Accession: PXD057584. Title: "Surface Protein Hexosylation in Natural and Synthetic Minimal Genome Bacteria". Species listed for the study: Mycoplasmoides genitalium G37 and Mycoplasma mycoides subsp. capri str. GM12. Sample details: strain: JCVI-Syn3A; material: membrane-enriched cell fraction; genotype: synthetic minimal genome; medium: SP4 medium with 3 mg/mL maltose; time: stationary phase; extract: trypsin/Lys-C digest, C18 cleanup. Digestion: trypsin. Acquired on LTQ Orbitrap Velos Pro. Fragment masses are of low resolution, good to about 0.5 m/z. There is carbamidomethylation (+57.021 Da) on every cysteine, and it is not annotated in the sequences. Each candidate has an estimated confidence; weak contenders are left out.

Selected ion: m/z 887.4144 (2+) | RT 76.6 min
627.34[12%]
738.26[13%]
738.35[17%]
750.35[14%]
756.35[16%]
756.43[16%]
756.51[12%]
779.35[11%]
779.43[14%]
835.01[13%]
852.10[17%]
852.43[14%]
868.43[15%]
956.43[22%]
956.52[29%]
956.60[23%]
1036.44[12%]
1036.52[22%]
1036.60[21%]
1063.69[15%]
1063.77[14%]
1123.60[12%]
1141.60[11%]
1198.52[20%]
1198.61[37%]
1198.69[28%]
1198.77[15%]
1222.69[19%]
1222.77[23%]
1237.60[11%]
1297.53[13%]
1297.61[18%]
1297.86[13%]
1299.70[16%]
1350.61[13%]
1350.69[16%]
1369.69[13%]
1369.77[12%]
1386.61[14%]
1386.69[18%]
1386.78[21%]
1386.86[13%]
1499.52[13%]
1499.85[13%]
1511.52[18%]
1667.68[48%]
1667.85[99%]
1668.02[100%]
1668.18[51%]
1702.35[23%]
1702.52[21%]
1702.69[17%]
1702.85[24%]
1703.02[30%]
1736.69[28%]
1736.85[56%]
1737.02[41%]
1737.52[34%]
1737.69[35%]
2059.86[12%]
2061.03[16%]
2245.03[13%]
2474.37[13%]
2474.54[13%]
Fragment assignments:
mz,ion
1222.77,y9
1036.52,y8
738.35,b5
1350.69,b10
779.43,y6
1369.69,y10
1237.60,b9
Interpretation: FEQFWQENQIYNK (prob. 0.90)
Modifications: none | Elemental formula: C83H112N20O24 | Precursor mass error: -0.9 ppm | Share of listed intensity explained: 8% | Bond coverage: 6 of 12 | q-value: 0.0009 | Precursor neutral mass: 1772.814 Da | Order taken from the database: F1-Q3, Q6-E7, N8-Q9, Y11-K13